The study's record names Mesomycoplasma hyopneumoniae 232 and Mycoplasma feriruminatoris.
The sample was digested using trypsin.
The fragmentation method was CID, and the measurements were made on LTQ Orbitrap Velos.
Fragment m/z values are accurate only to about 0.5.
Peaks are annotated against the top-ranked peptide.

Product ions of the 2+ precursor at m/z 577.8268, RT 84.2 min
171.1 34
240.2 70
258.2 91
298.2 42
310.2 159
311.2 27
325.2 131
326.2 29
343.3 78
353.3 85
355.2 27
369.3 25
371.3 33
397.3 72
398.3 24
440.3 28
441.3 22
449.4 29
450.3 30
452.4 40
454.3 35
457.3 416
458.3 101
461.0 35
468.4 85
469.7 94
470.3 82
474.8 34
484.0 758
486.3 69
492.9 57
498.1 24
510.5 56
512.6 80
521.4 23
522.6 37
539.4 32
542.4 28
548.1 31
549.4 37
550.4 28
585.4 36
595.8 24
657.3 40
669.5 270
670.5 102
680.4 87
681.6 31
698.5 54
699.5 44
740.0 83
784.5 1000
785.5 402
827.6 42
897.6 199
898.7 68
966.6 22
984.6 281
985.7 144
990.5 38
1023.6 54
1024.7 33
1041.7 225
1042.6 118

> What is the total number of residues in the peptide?
10 residues in total.

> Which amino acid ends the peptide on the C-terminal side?
Lysine, K.

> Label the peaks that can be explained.
* 240.2 = b(3)-H2O
* 258.2 = b(3)
* 310.2 = y(2)
* 343.3 = a(4)
* 353.3 = b(4)-H2O
* 371.3 = b(4)
* 449.4 = y(7)²⁺
* 457.3 = y(3)
* 458.3 = y(3) isotope
* 468.4 = b(5)-H2O
* 484.0 = y(8)-H2O²⁺
* 486.3 = b(5)
* 492.9 = y(8)²⁺
* 521.4 = y(9)²⁺
* 585.4 = b(6)
* 669.5 = y(5)
* 670.5 = y(5) isotope
* 680.4 = b(7)-H2O
* 681.6 = b(7)-H2O isotope
* 698.5 = b(7)
* 784.5 = y(6)
* 785.5 = y(6) isotope
* 827.6 = b(8)-H2O
* 897.6 = y(7)
* 898.7 = y(7) isotope
* 966.6 = y(8)-H2O
* 984.6 = y(8)
* 985.7 = y(8) isotope
* 990.5 = b(9)-H2O
* 1023.6 = y(9)-H2O
* 1024.7 = y(9)-H2O isotope
* 1041.7 = y(9)
* 1042.6 = y(9) isotope

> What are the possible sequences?
LGSIDVIFYK (very strong)

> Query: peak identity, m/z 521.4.
The identity of the m/z 521.4 peak is y(9)²⁺: the last 9 residues (GSIDVIFYK), charge 2+.

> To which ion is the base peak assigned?
m/z 784.5, ion y(6), the last 6 residues (DVIFYK), charge 1+.

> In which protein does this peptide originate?
Oligopeptidase F (pepF, Q600D5, Mesomycoplasma hyopneumoniae), residues 106 to 115.

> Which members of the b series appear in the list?
b3, b4, b5, b6 and b7.